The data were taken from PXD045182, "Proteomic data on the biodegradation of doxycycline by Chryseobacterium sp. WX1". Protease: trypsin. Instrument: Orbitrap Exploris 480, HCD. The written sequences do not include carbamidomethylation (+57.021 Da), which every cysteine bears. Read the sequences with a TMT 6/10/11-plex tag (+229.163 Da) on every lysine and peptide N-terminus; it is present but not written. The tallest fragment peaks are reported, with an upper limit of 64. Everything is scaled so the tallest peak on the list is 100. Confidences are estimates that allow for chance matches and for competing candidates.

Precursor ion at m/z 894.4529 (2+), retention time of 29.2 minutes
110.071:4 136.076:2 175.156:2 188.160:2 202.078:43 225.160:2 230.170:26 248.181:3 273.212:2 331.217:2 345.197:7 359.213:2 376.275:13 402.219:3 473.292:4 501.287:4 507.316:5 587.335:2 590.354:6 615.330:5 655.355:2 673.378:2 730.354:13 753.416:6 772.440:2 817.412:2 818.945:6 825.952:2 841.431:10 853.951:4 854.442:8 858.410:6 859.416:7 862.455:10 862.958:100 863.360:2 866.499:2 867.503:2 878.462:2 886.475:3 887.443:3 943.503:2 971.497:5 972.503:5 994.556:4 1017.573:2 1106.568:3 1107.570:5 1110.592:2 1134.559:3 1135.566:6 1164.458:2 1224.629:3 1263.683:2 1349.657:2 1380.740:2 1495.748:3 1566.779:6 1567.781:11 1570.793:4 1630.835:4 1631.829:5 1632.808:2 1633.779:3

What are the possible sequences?
DGVNDQIYM(+15.99)MK (0.98)

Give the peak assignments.
136.08 -> immonium Y, 230.17 -> intact tag, 345.20 -> b1, 376.28 -> y1, 402.22 -> b2, 473.29 -> a3, 501.29 -> b3, 507.32 -> y2, 587.34 -> a4, 590.35 -> y3-CH4SO, 615.33 -> b4, 730.35 -> b5, 753.42 -> y4-CH4SO, 817.41 -> y4, 858.41 -> b6, 862.46 -> prec-CH4SO(2+), 866.50 -> y5-CH4SO, 867.50 -> y5-CH4SO 13C, 943.50 -> a7, 971.50 -> b7, 972.50 -> b7 13C, 994.56 -> y6-CH4SO, 1106.57 -> a8, 1134.56 -> b8